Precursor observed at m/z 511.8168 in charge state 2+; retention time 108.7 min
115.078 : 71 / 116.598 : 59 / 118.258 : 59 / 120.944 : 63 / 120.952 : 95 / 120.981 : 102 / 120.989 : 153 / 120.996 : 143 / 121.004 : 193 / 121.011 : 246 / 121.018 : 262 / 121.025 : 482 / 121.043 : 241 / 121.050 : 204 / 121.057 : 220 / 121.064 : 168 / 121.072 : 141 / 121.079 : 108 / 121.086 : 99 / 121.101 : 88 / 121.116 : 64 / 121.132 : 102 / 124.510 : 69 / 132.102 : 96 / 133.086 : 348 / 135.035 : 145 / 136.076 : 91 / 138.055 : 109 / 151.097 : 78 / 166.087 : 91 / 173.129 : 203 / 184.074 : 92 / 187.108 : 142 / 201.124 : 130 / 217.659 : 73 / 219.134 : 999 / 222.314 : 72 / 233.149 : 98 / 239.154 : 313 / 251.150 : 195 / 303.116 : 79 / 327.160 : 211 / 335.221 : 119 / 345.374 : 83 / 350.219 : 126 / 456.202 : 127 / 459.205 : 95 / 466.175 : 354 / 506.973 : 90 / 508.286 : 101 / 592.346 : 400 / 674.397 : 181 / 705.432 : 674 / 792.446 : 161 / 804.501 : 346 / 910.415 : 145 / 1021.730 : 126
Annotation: y2 = 219.13; b6 = 705.43; b5 = 592.35; b7 = 804.50; b2 = 251.15; y2-H2O = 201.12; b3 = 350.22; y1 = 132.10
Assignment: LHVLEIVSL (prob. 99%)
Elemental formula: C48H83N11O13; Calculated mass: 1021.6172 Da; Explained intensity: 29%; Backbone bonds with an ion: 6 of 8; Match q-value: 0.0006; Neutral mass: 1021.619 Da; Order taken from the database: L1-H2, L4-E5

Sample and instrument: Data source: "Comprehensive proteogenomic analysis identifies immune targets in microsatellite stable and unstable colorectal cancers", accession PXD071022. The biological source of the sample is Homo sapiens. Frozen tumour tissue was homogenised and lysed in CHAPS. MHC I complexes were immunoprecipitated with W6/32, eluted with acid and peptides desalted on C18 stage tips. Runs used a nanoLC Aurora 25 cm C18 column with a 106 min gradient on an Orbitrap Ascend in DDA mode. The sample: material: primary tumor tissue (colon); clinical group: colorectal adenocarcinoma; extract: HLA class I peptides (W6/32 immunoprecipitation). The workflow contained no protease digestion step. MS instrument: Orbitrap Ascend.